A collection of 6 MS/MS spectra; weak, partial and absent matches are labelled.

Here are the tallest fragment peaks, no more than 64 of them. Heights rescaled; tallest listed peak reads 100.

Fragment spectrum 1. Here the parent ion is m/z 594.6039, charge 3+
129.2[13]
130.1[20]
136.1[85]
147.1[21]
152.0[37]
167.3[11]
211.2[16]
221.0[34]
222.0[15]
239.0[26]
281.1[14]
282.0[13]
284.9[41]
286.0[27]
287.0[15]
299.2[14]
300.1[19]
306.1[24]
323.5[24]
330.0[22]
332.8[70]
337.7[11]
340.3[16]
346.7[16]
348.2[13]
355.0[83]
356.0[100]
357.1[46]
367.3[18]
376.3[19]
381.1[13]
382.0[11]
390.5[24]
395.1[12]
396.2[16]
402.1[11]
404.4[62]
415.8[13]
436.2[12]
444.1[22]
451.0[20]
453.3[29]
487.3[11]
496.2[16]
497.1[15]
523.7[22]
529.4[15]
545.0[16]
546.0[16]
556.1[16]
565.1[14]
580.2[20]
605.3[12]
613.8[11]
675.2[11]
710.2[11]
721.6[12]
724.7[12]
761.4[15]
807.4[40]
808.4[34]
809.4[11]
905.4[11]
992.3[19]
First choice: HTTSVS[Phospho]PSPAGRS[Phospho]PLK
Confidence: leaning, 75%
Close rivals: HTTS[Phospho]VSPSPAGRS[Phospho]PLK - doubtful, 15%; HTT[Phospho]SVSPSPAGRS[Phospho]PLK - doubtful, 5%
Localization is not certain.
From protein: Dedicator of cytokinesis protein 4 (Dock4, P59764)
Location: 1812-1827
Fragment assignments (top candidate):
129.2[13] [y1-H2O]
130.1[20] [y1-NH3]
136.1[85] [?]
147.1[21] [y1]
152.0[37] [?]
167.3[11] [?]
211.2[16] [a2]
221.0[34] [b2-H2O]
222.0[15] [?]
239.0[26] [b2]
281.1[14] [?]
282.0[13] [?]
284.9[41] [?]
286.0[27] [?]
287.0[15] [?]
299.2[14] [?]
300.1[19] [?]
306.1[24] [?]
323.5[24] [?]
330.0[22] [?]
332.8[70] [?]
337.7[11] [?]
340.3[16] [?]
346.7[16] [b7-H3PO4^2]
348.2[13] [?]
355.0[83] [?]
356.0[100] [y7-H3PO4^2]
357.1[46] [?]
367.3[18] [?]
376.3[19] [?]
381.1[13] [?]
382.0[11] [?]
390.5[24] [b8-H3PO4^2]
395.1[12] [?]
396.2[16] [?]
402.1[11] [?]
404.4[62] [y8-H3PO4^2]
415.8[13] [?]
436.2[12] [?]
444.1[22] [?]
451.0[20] [?]
453.3[29] [y8^2]
487.3[11] [?]
496.2[16] [?]
497.1[15] [?]
523.7[22] [?]
529.4[15] [?]
545.0[16] [?]
546.0[16] [?]
556.1[16] [?]
565.1[14] [?]
580.2[20] [?]
605.3[12] [?]
613.8[11] [?]
675.2[11] [b6-H2O]
710.2[11] [?]
721.6[12] [?]
724.7[12] [?]
761.4[15] [?]
807.4[40] [?]
808.4[34] [?]
809.4[11] [?]
905.4[11] [y8]
992.3[19] [y9]

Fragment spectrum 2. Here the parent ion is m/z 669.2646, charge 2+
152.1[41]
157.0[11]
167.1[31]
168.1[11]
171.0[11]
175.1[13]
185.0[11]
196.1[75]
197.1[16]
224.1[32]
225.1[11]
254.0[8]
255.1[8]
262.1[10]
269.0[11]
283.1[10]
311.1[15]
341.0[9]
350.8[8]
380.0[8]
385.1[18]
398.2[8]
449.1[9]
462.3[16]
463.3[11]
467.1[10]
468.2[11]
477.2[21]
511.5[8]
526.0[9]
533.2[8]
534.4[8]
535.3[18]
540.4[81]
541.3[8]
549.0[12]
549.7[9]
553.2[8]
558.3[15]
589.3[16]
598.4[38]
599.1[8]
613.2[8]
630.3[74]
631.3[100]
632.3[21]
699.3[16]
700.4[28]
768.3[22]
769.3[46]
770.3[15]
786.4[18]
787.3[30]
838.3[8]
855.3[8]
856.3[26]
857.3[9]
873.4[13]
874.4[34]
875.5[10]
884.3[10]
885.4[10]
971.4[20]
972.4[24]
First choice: not identified

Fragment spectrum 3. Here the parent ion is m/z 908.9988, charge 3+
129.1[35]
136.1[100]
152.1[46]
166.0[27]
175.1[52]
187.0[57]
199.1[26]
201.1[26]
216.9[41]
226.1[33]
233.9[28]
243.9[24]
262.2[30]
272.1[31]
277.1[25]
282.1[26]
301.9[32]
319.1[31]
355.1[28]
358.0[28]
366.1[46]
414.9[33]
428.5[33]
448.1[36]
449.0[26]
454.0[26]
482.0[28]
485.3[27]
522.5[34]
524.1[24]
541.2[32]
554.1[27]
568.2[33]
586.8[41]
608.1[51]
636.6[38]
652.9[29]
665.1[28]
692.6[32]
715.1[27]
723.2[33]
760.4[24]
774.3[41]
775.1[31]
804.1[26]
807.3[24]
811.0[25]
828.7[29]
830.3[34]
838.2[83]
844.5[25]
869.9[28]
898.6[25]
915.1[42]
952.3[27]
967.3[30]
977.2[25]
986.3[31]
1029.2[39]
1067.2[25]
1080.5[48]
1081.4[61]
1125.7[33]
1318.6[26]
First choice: IHDLEDDLEMSSDAS[Phospho]DAS[Phospho]GEEGSR
Confidence: tentative, 40%
Close rivals: IHDLEDDLEMSS[Phospho]DASDAS[Phospho]GEEGSR - doubtful, 30%; IHDLEDDLEMS[Phospho]SDASDAS[Phospho]GEEGSR - doubtful, 20%
Localization is not certain.
From protein: General transcription factor IIF subunit 1 (Gtf2f1, Q3THK3)
Location: 207-230
Fragment assignments (top candidate):
129.1[35] [?]
136.1[100] [?]
152.1[46] [?]
166.0[27] [?]
175.1[52] [y1]
187.0[57] [?]
199.1[26] [?]
201.1[26] [?]
216.9[41] [?]
226.1[33] [?]
233.9[28] [?]
243.9[24] [y2-H2O]
262.2[30] [y2]
272.1[31] [?]
277.1[25] [?]
282.1[26] [?]
301.9[32] [?]
319.1[31] [y3]
355.1[28] [?]
358.0[28] [?]
366.1[46] [b3]
414.9[33] [?]
428.5[33] [?]
448.1[36] [y4]
449.0[26] [?]
454.0[26] [?]
482.0[28] [?]
485.3[27] [?]
522.5[34] [?]
524.1[24] [?]
541.2[32] [?]
554.1[27] [?]
568.2[33] [?]
586.8[41] [?]
608.1[51] [b5]
636.6[38] [?]
652.9[29] [?]
665.1[28] [y13-H3PO4^2]
692.6[32] [?]
715.1[27] [?]
723.2[33] [b6]
760.4[24] [?]
774.3[41] [y8-H3PO4 or y15-H3PO4^2]
775.1[31] [?]
804.1[26] [?]
807.3[24] [?]
811.0[25] [?]
828.7[29] [?]
830.3[34] [?]
838.2[83] [b7]
844.5[25] [?]
869.9[28] [b15^2]
898.6[25] [?]
915.1[42] [?]
952.3[27] [?]
967.3[30] [?]
977.2[25] [?]
986.3[31] [?]
1029.2[39] [?]
1067.2[25] [?]
1080.5[48] [b9]
1081.4[61] [?]
1125.7[33] [?]
1318.6[26] [?]

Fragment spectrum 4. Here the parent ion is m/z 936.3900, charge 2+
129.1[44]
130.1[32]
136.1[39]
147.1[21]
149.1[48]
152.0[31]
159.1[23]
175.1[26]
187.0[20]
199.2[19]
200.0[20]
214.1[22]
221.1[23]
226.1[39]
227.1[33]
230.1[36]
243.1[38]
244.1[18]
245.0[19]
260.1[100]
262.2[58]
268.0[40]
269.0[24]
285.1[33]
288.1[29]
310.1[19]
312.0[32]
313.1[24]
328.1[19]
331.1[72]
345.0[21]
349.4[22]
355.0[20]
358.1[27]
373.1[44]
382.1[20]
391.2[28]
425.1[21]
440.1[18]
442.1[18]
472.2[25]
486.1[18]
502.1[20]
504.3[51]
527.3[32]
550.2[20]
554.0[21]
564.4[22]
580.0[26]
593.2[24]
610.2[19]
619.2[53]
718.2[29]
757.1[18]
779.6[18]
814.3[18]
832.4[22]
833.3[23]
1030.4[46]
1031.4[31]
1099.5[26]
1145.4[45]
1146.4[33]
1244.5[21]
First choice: MQAESQS[Phospho]PTNVDLEDK
Confidence: fairly confident, 85%
Close rivals: MQAES[Phospho]QSPTNVDLEDK - doubtful, 10%
Localization is not certain.
Backbone bonds with an ion: 10 of 15
From protein: 182 kDa tankyrase-1-binding protein (Tnks1bp1, P58871)
Location: 1057-1072
Fragment assignments (top candidate):
129.1[44] [y1-H2O]
130.1[32] [?]
136.1[39] [?]
147.1[21] [y1]
149.1[48] [?]
152.0[31] [?]
159.1[23] [?]
175.1[26] [?]
187.0[20] [?]
199.2[19] [?]
200.0[20] [?]
214.1[22] [?]
221.1[23] [?]
226.1[39] [?]
227.1[33] [?]
230.1[36] [?]
243.1[38] [b2-NH3]
244.1[18] [?]
245.0[19] [y2-NH3]
260.1[100] [b2]
262.2[58] [y2]
268.0[40] [?]
269.0[24] [?]
285.1[33] [?]
288.1[29] [?]
310.1[19] [?]
312.0[32] [?]
313.1[24] [?]
328.1[19] [?]
331.1[72] [b3]
345.0[21] [?]
349.4[22] [?]
355.0[20] [?]
358.1[27] [?]
373.1[44] [?]
382.1[20] [?]
391.2[28] [y3]
425.1[21] [?]
440.1[18] [?]
442.1[18] [b4-H2O]
472.2[25] [?]
486.1[18] [y4-H2O]
502.1[20] [?]
504.3[51] [y4]
527.3[32] [?]
550.2[20] [?]
554.0[21] [?]
564.4[22] [?]
580.0[26] [?]
593.2[24] [?]
610.2[19] [?]
619.2[53] [y5]
718.2[29] [y6]
757.1[18] [?]
779.6[18] [?]
814.3[18] [a7 or y7-H2O]
832.4[22] [y7]
833.3[23] [?]
1030.4[46] [y9]
1031.4[31] [y9 13C]
1099.5[26] [y10-H3PO4]
1145.4[45] [?]
1146.4[33] [?]
1244.5[21] [?]

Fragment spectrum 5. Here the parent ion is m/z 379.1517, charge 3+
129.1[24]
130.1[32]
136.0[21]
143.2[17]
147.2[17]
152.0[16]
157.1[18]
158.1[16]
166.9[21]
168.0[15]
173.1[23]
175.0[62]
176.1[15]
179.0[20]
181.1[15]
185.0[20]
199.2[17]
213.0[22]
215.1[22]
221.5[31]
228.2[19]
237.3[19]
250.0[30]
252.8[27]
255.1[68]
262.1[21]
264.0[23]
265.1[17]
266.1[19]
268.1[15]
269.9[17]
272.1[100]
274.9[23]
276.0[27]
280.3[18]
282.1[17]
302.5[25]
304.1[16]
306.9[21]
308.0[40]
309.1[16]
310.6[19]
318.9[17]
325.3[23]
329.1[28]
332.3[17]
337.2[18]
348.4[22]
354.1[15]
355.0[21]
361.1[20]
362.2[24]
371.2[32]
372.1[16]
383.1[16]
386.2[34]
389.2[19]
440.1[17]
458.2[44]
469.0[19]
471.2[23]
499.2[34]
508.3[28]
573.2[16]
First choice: ES[Phospho]DSEHVPR
Confidence: leaning, 70%
Close rivals: ESDS[Phospho]EHVPR - doubtful, 25%
Localization is not certain.
From protein: Kinectin (Ktn1, Q61595)
Location: 74-82
Fragment assignments (top candidate):
129.1[24] [?]
130.1[32] [?]
136.0[21] [?]
143.2[17] [?]
147.2[17] [?]
152.0[16] [?]
157.1[18] [y1-H2O]
158.1[16] [?]
166.9[21] [?]
168.0[15] [?]
173.1[23] [?]
175.0[62] [y1]
176.1[15] [?]
179.0[20] [?]
181.1[15] [?]
185.0[20] [?]
199.2[17] [?]
213.0[22] [?]
215.1[22] [?]
221.5[31] [?]
228.2[19] [?]
237.3[19] [?]
250.0[30] [b4^2]
252.8[27] [?]
255.1[68] [y4^2]
262.1[21] [?]
264.0[23] [?]
265.1[17] [?]
266.1[19] [?]
268.1[15] [?]
269.9[17] [?]
272.1[100] [y2]
274.9[23] [?]
276.0[27] [?]
280.3[18] [?]
282.1[17] [?]
302.5[25] [?]
304.1[16] [?]
306.9[21] [?]
308.0[40] [?]
309.1[16] [?]
310.6[19] [?]
318.9[17] [?]
325.3[23] [?]
329.1[28] [?]
332.3[17] [?]
337.2[18] [?]
348.4[22] [?]
354.1[15] [?]
355.0[21] [?]
361.1[20] [?]
362.2[24] [?]
371.2[32] [y3]
372.1[16] [?]
383.1[16] [b6^2]
386.2[34] [?]
389.2[19] [?]
440.1[17] [?]
458.2[44] [?]
469.0[19] [?]
471.2[23] [?]
499.2[34] [b4]
508.3[28] [y4]
573.2[16] [?]

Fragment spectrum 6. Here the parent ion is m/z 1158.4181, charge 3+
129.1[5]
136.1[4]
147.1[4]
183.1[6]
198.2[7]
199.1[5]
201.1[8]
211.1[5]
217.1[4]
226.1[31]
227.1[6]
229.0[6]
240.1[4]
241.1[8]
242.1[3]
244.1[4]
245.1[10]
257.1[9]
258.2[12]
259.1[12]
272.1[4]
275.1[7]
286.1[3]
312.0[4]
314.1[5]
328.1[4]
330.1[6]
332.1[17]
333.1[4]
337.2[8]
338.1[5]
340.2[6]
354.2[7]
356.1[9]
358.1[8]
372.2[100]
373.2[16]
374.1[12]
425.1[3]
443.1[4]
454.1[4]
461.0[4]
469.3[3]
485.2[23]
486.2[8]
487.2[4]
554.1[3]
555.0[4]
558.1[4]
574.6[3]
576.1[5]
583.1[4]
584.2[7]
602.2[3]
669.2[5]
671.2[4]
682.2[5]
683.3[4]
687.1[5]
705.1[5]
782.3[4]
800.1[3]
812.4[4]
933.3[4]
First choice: no confident match

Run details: The sample analysed here came from Mus musculus. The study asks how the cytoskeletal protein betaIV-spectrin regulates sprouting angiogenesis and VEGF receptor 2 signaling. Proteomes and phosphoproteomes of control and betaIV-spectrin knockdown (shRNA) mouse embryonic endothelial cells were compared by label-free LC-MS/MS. The spectra were recorded on Orbitrap Fusion Lumos. Fragment m/z values are accurate only to about 0.5.